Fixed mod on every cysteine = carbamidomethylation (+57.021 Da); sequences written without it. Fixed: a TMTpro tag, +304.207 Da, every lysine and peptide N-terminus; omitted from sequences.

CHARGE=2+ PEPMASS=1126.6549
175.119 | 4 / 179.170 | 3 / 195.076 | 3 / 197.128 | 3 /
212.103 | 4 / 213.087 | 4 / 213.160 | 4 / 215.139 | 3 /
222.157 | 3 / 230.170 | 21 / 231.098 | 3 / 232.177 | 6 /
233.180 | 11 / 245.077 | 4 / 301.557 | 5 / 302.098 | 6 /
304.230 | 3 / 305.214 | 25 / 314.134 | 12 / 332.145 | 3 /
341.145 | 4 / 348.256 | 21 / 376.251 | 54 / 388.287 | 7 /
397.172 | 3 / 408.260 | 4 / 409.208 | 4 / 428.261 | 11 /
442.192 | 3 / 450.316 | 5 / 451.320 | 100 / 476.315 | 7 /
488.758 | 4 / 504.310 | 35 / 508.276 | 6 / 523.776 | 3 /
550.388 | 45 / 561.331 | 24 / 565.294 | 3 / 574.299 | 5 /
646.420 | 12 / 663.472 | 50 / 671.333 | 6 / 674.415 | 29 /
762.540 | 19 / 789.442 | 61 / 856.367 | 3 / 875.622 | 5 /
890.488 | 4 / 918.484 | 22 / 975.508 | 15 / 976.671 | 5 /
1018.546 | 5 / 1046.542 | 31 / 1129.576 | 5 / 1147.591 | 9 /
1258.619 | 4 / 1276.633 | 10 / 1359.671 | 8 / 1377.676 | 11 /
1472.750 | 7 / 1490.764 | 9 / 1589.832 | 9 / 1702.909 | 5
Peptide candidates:
- AQGLDEGATETLVLVK (confidence 0.99)
PTMs: only the fixed ones
Chemical formula: C87[13C]14H172N20[15N]4O32
Monoisotopic mass: 2251.2921 Da
Precursor mass error: +1.4 ppm
Matched intensity: 84%
Bonds covered: 15 of 15
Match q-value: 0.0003
Measured neutral mass: 2251.295 Da
Peak assignments: y1+ = 451.320, y2+ = 550.388, y3+ = 663.472, y4+ = 762.540, y5+ = 875.622, y6+ = 976.671, b1+ = 376.251, b2+ = 504.310, b3+ = 561.331, b4+ = 674.415, b5+ = 789.442, b6+ = 918.484, b7+ = 975.508, b8+ = 1046.542, b9+ = 1147.591, b10+ = 1276.633, b11+ = 1377.676, b12+ = 1490.764, b13+ = 1589.832, b14+ = 1702.909, b9-H2O+ = 1129.576, b10-H2O+ = 1258.619, b11-H2O+ = 1359.671, b12-H2O+ = 1472.750, a1+ = 348.256, a2+ = 476.315, a4+ = 646.420, a6+ = 890.488, a8+ = 1018.546, int. TL-H2O = 197.128, int. TE-H2O = 213.087, int. LV = 213.160, int. TL = 215.139, int. TE = 231.098, int. DE = 245.077, int. DEG = 302.098, int. TET-H2O = 314.134, int. TET = 332.145, whole tag = 305.214

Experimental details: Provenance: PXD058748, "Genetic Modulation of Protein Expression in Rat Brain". The sample was sourced from Rattus norvegicus. Sample details: material: whole brain. Digestion of the proteins employed trypsin. Precursors were fragmented using HCD; instrument: Orbitrap Fusion.